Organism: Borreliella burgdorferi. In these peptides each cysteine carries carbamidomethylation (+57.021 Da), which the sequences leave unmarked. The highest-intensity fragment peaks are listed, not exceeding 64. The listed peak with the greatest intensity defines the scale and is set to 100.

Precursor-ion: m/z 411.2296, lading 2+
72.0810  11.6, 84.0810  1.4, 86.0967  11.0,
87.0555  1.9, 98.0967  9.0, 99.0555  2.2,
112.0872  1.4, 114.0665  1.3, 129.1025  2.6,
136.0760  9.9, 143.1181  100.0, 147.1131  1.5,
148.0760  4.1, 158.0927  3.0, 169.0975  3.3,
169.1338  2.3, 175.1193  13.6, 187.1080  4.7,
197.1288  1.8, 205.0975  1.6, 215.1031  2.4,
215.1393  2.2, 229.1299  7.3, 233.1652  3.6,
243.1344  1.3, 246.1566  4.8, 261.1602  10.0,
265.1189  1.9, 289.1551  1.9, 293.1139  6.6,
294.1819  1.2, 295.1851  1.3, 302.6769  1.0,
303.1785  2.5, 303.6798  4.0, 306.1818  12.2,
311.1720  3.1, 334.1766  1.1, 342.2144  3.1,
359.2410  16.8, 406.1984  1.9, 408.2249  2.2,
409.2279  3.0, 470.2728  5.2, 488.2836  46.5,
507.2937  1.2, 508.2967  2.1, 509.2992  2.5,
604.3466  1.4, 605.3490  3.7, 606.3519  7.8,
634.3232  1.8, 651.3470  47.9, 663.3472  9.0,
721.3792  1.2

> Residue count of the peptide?
Length: 7 residues.

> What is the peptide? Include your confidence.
{"(+42.01)-SYLGLAR": "99%"}

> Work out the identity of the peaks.
86.10 immonium L/I
112.09 immonium R-NH3
136.08 immonium Y
158.09 y1-NH3
175.12 y1
229.13 y2-NH3
246.16 y2
265.12 a2
293.11 b2
342.21 y3-NH3
359.24 y3
406.20 b3

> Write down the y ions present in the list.
y1, y2 and y3.